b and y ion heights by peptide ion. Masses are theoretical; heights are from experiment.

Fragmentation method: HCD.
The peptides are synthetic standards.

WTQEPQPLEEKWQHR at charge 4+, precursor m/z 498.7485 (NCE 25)
175.12|2 <y1>
288.13|1 <b2>
312.18|1 <y2>
408.22|18 <y9+++>
416.19|2 <b3>
440.24|2 <y3>
442.23|2 <y6++>
483.25|3 <y11+++>
506.75|9 <y7++>
545.24|18 <b4>
563.29|9 <y8++>
611.82|100 <y9++>
626.32|4 <y4>
642.29|4 <b5>
724.38|2 <y11++>
754.41|2 <y5>
770.35|4 <b6>
883.45|2 <y6>
1012.50|2 <y7>

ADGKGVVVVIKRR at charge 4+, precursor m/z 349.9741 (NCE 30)
175.12|18 <y1>
187.07|6 <b2>
286.70|9 <y4++>
336.24|29 <y5++>
385.27|6 <y10+++>
385.77|47 <y6++>
404.28|14 <y11+++>
435.31|30 <y7++>
442.62|18 <y12+++>
459.32|3 <y3>
484.84|8 <y8++>
513.35|100 <y9++>
528.28|11 <b6>
572.40|7 <y4>
577.40|4 <y10++>
627.35|4 <b7>
671.47|4 <y5>

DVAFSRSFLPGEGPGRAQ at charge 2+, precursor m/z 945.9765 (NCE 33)
215.10|20 <b2>
286.14|27 <b3>
528.29|7 <y5>
585.31|67 <y6>
676.34|13 <b6>
837.42|27 <b16++>
868.43|67 <y9>
872.94|7 <b17++>
888.46|100 <y17++>
910.44|7 <b8>
981.51|13 <y10>
1023.53|27 <b9>
1215.61|13 <y12>
1306.64|13 <b12>

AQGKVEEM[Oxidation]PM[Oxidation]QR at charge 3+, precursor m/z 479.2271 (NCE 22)
200.10|18 <b2>
274.14|12 <y4++>
303.18|1 <y2>
347.65|4 <y5++>
371.69|1 <b7++>
445.21|12 <b8++>
450.21|3 <y3>
547.27|29 <y4>
590.28|1 <y9++>
613.33|1 <b6>
618.79|100 <y10++>
682.82|4 <y11++>
742.37|4 <b7>
889.41|4 <b8>

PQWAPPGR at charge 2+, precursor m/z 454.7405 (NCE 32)
175.12|32 <y1>
213.63|8 <y4++>
226.12|54 <b2>
329.19|7 <y3>
412.20|11 <b3>
426.25|57 <y4>
483.24|5 <b4>
497.28|46 <y5>
683.36|100 <y6>
811.42|14 <y7>

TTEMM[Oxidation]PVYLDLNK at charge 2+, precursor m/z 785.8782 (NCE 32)
147.11|18 <y1>
203.10|20 <b2>
261.16|18 <y2>
332.15|27 <b3>
374.24|16 <y3>
463.19|14 <b4>
481.27|8 <y8++>
489.27|22 <y4>
554.79|6 <y9++>
602.35|17 <y5>
610.22|5 <b5>
620.31|4 <y10++>
765.41|40 <y6>
806.34|4 <b7>
864.48|4 <y7>
961.54|100 <y8>
1108.57|11 <y9>
1239.61|7 <y10>

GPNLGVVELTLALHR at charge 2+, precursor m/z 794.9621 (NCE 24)
155.08|2 <b2>
175.12|19 <y1>
269.12|19 <b3>
312.18|23 <y2>
382.21|33 <b4>
425.26|21 <y3>
439.23|14 <b5>
496.30|22 <y4>
538.30|55 <b6>
604.36|7 <y11++>
609.38|26 <y5>
637.37|27 <b7>
660.90|12 <y12++>
710.43|34 <y6>
717.92|13 <y13++>
766.41|21 <b8>
823.51|23 <y7>
879.49|11 <b9>
952.56|56 <y8>
980.54|6 <b10>
1051.63|100 <y9>
1093.63|6 <b11>
1150.69|18 <y10>
1164.66|7 <b12>
1207.72|63 <y11>
1277.75|7 <b13>
1320.80|7 <y12>
1414.81|9 <b14>
1434.84|3 <y13>